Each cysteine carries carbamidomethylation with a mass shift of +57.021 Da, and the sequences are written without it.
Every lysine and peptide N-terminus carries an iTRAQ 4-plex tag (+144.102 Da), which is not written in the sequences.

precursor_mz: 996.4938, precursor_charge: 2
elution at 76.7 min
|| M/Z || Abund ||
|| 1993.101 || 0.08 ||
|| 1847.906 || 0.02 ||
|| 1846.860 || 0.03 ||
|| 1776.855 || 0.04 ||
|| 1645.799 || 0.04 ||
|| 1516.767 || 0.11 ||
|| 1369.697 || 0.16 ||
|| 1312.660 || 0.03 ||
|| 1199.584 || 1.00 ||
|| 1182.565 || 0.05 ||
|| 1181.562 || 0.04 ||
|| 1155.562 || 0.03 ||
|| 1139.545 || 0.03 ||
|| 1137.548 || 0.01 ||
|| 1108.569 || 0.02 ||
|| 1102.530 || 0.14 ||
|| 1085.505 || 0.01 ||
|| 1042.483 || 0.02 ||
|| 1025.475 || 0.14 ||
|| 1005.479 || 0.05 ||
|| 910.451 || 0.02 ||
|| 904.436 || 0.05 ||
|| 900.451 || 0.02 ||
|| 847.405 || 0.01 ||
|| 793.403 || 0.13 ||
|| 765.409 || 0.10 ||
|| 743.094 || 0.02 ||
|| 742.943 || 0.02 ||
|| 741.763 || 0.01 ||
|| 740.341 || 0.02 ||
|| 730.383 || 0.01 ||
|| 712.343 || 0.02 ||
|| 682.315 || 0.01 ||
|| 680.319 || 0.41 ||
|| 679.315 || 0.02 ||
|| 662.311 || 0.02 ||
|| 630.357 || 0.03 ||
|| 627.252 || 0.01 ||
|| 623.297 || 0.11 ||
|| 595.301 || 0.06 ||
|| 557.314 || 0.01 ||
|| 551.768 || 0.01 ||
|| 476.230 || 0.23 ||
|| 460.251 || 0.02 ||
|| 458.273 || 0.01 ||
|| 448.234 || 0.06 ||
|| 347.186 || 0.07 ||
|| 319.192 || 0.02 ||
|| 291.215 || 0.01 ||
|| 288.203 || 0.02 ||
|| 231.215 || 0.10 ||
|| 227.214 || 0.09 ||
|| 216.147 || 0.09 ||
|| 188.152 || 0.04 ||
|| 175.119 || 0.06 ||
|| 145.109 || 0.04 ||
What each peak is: 175.119 y1, 460.251 y4, 630.357 y6, 847.405 y8, 904.436 y9, 1005.479 y10, 1102.530 y11, 551.768 y11^2+, 1199.584 y12, 1312.660 y13, 1369.697 y14, 1516.767 y15, 1645.799 y16, 1776.855 y17, 216.147 b1, 347.186 b2, 476.230 b3, 623.297 b4, 680.319 b5, 793.403 b6, 1085.505 y11-NH3, 1181.562 y12-H2O, 1182.565 y12-NH3, 662.311 b5-H2O, 188.152 a1, 319.192 a2, 448.234 a3, 595.301 a4, 765.409 a6, 145.109 tag ion
Rank 1: AMEFGLPPTGGCGIGIDR
Est. probability: 0.99
Modifications: only the fixed ones
Calculated monoisotopic mass: 1990.9727 Da
Error: +0.2 ppm
Bond coverage: 13 of 17
Source protein: Lysine--tRNA ligase (lysS, Q5F6U2)
Order not fixed by the main ion series: G11-C12, G13-I14, G15-D17

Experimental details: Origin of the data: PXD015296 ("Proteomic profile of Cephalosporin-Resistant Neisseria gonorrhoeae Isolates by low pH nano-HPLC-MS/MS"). Material from Neisseria gonorrhoeae was analysed. Conditions of this sample: material: cells; medium: GC agar; time: 20 h growth; extract: whole-cell lysate, tryptic peptides; itraq channels: reference strain ATCC 49226 (114) and three cephalosporin-resistant clinical isolates (115, 116, 117). Enzymatic digestion was performed using trypsin. Recorded on Q Exactive.